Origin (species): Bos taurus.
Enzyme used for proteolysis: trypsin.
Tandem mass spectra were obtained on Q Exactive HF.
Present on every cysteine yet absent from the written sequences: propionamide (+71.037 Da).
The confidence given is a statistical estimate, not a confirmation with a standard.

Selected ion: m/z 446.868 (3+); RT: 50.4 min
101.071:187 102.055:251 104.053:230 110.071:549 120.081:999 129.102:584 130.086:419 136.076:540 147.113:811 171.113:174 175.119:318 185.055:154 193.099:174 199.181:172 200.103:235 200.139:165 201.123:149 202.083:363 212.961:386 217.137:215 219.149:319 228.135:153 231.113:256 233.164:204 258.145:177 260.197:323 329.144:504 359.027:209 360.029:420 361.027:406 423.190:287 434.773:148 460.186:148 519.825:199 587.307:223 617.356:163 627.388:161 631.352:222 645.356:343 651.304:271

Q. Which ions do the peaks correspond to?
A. y1 147.113, y3 423.190, y5 651.304, b2 200.103, b3 329.144, b4 460.186, y1-H2O 129.102, y1-NH3 130.086, y2-H2O 258.145, y5-CH4SO 587.307, a1 101.071, imm(E) 102.055, imm(M) 104.053

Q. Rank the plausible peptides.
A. {"QAEMLDDLM(+15.99)EK": "99%"}

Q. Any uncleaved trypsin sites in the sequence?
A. None were missed.

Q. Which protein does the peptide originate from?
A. Adenylate kinase 2, mitochondrial (AK2, P08166), residues 109 to 119.